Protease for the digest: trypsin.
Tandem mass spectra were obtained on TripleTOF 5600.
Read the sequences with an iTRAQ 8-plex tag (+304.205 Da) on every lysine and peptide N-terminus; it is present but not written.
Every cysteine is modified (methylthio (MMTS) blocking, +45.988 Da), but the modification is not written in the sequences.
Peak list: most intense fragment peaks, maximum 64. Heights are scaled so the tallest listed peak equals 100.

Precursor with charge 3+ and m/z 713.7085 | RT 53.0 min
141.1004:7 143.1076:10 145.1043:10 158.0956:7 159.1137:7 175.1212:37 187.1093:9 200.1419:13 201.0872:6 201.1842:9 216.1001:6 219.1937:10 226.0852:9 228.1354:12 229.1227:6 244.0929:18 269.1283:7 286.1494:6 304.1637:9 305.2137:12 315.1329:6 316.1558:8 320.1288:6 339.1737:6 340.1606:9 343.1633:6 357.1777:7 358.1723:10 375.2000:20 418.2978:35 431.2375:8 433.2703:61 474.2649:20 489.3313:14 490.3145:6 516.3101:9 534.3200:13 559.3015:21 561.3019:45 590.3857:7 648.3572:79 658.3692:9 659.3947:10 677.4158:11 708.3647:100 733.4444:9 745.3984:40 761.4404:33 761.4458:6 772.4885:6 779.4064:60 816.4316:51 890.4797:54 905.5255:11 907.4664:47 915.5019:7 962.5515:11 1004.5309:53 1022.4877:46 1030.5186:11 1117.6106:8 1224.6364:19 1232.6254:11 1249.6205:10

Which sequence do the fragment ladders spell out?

The precursor's neutral mass is 2138.104 Da, given m/z 713.7085 and charge 3+.

y ions in order from the C-terminus, measured from water plus a proton (19.018):
y1 175.1212: +156.1034 = R
y2 304.1637: +129.0425 = E
y3 375.2000: +71.0363 = A
y4 474.2649: +99.0649 = V
y5 561.3019: +87.0370 = S
y6 708.3647: +147.0628 = F
y7 779.4064: +71.0417 = A
y8 907.4664: +128.0600 = Q
y9 1022.4877: +115.0213 = D
y11 1249.6205: +227.1328 = perhaps A + R, or L/I + N, or Q + V (order unknown)
Gap from the last y ion to MH+: 889.49 = residues not identified by this step

We read the b series from the N-terminus, starting from a proton (1.007):
b1 433.2703: +432.2630 = Q with the terminal +304.21
b2 534.3200: +101.0497 = T
b3 648.3572: +114.0372 = N
b4 761.4458: +113.0886 = L/I
b5 890.4797: +129.0339 = E
b6 1004.5309: +114.0512 = N
b7 1117.6106: +113.0797 = L/I
b8 1232.6254: +115.0148 = D

Result: QTNLENLDQAFSVAER, 2138.091 Da (calculated). Note that the steps do not separate L from I.

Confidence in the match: 90%
Peaks accounted for:
  175.12 y1
  304.16 y2
  375.20 y3
  474.26 y4
  561.30 y5
  708.36 y6
  779.41 y7
  907.47 y8
  1022.49 y9
  1249.62 y11
  433.27 b1
  534.32 b2
  648.36 b3
  761.45 b4
  890.48 b5
  1004.53 b6
  1117.61 b7
  1232.63 b8
  286.15 y2-H2O
  358.17 y3-NH3
  229.12 y4-NH3^2+
  516.31 b2-H2O
  159.11 int SV-CO
  187.11 int SV
  201.09 int AE
  216.10 int TN
  228.14 int NL
  244.09 int EN
  343.16 int NLD
  357.18 int NLE
  305.21 tag ion